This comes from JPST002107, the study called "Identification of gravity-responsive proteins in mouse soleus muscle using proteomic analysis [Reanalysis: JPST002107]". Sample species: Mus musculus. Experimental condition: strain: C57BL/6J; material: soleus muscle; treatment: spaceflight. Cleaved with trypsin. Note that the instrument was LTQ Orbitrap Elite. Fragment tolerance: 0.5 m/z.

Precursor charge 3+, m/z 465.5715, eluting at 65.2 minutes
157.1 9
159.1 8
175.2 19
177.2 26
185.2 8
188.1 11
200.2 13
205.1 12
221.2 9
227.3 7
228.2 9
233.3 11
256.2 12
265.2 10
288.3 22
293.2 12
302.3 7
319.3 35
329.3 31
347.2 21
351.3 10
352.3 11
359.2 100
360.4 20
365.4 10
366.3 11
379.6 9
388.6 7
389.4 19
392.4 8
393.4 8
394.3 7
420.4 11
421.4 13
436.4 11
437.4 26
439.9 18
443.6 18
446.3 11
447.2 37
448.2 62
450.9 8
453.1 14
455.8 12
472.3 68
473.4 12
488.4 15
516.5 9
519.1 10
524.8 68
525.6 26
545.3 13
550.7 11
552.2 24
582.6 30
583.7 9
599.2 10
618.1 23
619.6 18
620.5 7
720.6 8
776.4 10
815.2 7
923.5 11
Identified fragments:
* 175.2 = y1
* 288.3 = y2
* 359.2 = y3
* 472.3 = y4
* 619.6 = y5
* 720.6 = y6
* 524.8 = y9 2+
* 618.1 = y10 2+
* 347.2 = b2
* 776.4 = b6
* 388.6 = b6 2+
* 923.5 = b7
* 519.1 = b8 2+
* 157.1 = y1-H2O
* 319.3 = a2
* 329.3 = b2-H2O or b5-H2O 2+
* 159.1 = immonium W
* 360.4 = y3 13C
* 473.4 = y4 13C
* 620.5 = y5 13C
Best hit: C(cam)WGRDTFIALR
P(correct): 99%
Modified residues: carbamidomethylation on C1 | Calculated monoisotopic mass: 1393.6925 Da | Mass error: +0.1 ppm | Matched intensity: 44% | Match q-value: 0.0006 | Protein match: Glycogen debranching enzyme (Agl, F8VPN4) | Protein positions: 1098-1108